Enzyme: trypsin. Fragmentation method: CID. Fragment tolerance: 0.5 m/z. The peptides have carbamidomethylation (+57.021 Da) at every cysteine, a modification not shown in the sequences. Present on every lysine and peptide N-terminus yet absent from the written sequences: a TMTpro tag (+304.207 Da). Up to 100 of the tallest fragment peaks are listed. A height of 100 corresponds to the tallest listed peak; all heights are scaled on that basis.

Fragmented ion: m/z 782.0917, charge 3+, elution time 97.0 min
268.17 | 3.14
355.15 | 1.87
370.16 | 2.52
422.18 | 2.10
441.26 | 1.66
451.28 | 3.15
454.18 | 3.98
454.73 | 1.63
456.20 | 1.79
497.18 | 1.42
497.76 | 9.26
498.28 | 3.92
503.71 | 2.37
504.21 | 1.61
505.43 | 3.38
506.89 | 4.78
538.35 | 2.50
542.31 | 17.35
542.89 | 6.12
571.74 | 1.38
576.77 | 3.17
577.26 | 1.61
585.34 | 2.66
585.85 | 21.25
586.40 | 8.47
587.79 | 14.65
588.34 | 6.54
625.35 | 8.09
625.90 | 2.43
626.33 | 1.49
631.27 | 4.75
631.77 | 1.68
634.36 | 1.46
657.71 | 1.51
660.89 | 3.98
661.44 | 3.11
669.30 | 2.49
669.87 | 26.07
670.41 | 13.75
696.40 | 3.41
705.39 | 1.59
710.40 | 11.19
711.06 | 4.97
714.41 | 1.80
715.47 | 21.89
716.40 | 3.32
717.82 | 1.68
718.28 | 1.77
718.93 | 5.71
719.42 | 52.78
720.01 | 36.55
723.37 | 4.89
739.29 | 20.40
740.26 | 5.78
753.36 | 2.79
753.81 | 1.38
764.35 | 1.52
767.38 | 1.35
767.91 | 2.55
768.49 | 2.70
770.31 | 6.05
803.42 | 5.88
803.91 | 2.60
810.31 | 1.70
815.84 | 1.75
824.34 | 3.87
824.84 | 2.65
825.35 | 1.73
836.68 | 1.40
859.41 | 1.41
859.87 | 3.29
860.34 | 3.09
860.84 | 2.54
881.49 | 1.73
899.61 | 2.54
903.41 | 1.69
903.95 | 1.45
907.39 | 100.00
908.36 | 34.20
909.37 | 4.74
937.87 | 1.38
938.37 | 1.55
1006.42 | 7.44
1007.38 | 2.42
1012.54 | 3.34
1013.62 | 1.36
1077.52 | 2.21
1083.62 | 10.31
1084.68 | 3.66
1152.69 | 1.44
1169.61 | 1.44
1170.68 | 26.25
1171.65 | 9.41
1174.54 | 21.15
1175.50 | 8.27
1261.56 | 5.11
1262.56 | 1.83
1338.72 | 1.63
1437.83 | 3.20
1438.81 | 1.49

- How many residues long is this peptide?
  The peptide has 20 residues.

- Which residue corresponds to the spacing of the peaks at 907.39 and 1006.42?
  Measured gap 99.03 versus residue mass 99.07: a match to valine (V).

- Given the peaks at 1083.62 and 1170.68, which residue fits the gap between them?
  Observed difference: 87.06. Matching residue: serine (S). Residue mass: 87.03.

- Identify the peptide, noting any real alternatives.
  #1 VTPLPSLASPAVPAPGYCSR (99%)

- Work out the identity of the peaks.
  y6^2 at 370.16; y3 at 422.18; y8^2 at 454.18; y9^2 at 503.71; b2 at 505.43; b8^2 at 542.31; b9^2 at 585.85; y11^2 at 587.79; b10-H2O^2 at 625.35; y12^2 at 631.27; b11-H2O^2 at 660.89; b11^2 at 669.87; b12-H2O^2 at 710.40; b4 at 715.47; b4 M+1 at 716.40; b12^2 at 719.42; y14^2 at 723.37; y6 at 739.29; y6 M+1 at 740.26; b13^2 at 767.91; b14^2 at 803.42; b6 at 899.61; y8 at 907.39; y8 M+1 at 908.36; y9 at 1006.42; y9 M+1 at 1007.38; b7 at 1012.54; b7 M+1 at 1013.62; y10 at 1077.52; b8 at 1083.62; b8 M+1 at 1084.68; b9 at 1170.68; b9 M+1 at 1171.65; y11 at 1174.54; y11 M+1 at 1175.50; y12 at 1261.56; y12 M+1 at 1262.56; b11 at 1338.72; b12 at 1437.83; b12 M+1 at 1438.81

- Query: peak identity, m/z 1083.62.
  The ion b8 gives the peak at m/z 1083.62; it corresponds to the first 8 residues (VTPLPSLA), charge 1+.

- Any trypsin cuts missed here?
  Count: 0.

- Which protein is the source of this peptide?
  Holliday junction recognition protein (HJURP, Q8NCD3), residues 177 to 196.

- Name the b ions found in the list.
  b2, b4, b6, b7, b8, b9, b11, b12, b13 and b14.